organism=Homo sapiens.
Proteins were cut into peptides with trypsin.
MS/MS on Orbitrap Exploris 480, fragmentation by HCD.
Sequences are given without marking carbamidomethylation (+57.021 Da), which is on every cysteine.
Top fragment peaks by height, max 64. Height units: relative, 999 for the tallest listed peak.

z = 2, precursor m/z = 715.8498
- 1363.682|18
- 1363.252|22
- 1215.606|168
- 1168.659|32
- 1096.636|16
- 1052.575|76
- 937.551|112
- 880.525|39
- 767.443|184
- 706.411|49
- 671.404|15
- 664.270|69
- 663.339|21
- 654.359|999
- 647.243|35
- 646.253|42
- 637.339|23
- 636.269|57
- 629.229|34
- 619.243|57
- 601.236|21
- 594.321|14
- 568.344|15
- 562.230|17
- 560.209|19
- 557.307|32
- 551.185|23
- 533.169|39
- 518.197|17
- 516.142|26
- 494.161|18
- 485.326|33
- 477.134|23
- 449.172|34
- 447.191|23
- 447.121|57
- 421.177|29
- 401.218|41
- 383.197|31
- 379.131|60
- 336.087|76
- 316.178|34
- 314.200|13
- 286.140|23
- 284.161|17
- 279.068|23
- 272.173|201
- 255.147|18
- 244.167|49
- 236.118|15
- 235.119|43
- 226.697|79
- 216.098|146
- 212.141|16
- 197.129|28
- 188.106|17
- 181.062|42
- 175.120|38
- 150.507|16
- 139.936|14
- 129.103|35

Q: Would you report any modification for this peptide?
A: Yes, it bears dioxidation on M3.

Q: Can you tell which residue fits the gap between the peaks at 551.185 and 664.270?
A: It works out to 113.085, which fits leucine or isoleucine (L/I) (residue mass 113.084).

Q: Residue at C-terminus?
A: That is arginine (R).

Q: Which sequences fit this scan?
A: SQM[+31.9898]DGLIPGVEPR
Confidence: fairly confident, 90%

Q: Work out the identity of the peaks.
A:
mz,ion
175.12,y1
272.17,y2
401.22,y3
557.31,y5
654.36,y6
767.44,y7
880.53,y8
937.55,y9
1052.58,y10
1215.61,y11
216.10,b2
379.13,b3
494.16,b4
551.19,b5
664.27,b6
255.15,y2-NH3
637.34,y6-NH3
663.34,y12-H2O++
477.13,b4-NH3
533.17,b5-H2O
646.25,b6-H2O
647.24,b6-NH3
188.11,a2
636.27,a6
279.07,int(M[+31.9898]D)
286.14,int(DGL)
336.09,int(M[+31.9898]DG)
383.20,int(PGVE)
449.17,int(M[+31.9898]DGL)

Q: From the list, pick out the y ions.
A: y1, y2, y3, y5, y6, y7, y8, y9, y10 and y11.

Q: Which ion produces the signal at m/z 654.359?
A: At m/z 654.359 the ion is y6, which denotes the last 6 residues (PGVEPR), charge 1+.

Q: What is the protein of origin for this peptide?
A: Nucleolar protein 58 (NOP58, Q9Y2X3), residues 121 to 133.

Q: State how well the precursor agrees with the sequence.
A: theoretical_mz=715.8508; error=-1.5 ppm.